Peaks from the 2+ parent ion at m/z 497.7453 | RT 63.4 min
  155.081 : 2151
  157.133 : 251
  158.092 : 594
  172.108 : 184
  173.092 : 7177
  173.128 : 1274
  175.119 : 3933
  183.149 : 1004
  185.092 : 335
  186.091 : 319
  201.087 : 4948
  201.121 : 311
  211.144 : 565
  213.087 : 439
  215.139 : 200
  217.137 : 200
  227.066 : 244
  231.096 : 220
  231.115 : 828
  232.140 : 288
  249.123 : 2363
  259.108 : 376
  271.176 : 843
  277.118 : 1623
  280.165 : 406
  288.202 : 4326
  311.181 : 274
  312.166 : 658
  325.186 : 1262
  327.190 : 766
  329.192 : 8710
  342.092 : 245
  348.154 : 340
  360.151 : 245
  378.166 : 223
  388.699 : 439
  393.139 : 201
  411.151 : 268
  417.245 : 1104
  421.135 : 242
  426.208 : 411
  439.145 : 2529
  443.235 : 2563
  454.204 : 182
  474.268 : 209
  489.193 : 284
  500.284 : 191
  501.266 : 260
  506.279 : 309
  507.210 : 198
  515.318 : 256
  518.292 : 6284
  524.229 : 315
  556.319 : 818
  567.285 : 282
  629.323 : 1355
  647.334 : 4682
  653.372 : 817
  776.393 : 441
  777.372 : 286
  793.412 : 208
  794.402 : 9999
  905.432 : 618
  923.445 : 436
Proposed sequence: AEFETEIR
Assignment confidence: high, 99%
Mods: none
Monoisotopic mass: 993.4767 Da
Precursor mass error: -0.7 ppm
Bond coverage: 7 of 7
Source protein: D-isomer specific 2-hydroxyacid dehydrogenase family protein (SPO0913, Q5LUY9)
Taxon: Ruegeria pomeroyi
Observed mass: 993.476 Da
Interpreted peaks:
y1-NH3 158.092
a2 173.092
y1 175.119
b2 201.087
int. ET-H2O 213.087
int. ET 231.096
int. EF-CO 249.123
int. EF-H2O 259.108
y2-NH3 271.176
int. EF 277.118
y2 288.202
b3 348.154
int. FET 378.166
y6-H2O++ 388.699
y3 417.245
y4-H2O 500.284
y4-NH3 501.266
int. EFET 507.210
y4 518.292
y5-H2O 629.323
y5 647.334
y6-H2O 776.393
y6-NH3 777.372
y6 794.402
y7-H2O 905.432
y7 923.445

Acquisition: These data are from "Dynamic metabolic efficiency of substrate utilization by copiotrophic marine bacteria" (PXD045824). Species listed for the study: Alteromonas macleodii and Ruegeria pomeroyi DSS-3. Recorded for this sample: strain: DSS-3; material: cells; medium: acetate. Peptides were generated by digestion with trypsin. Instrument | Orbitrap Fusion.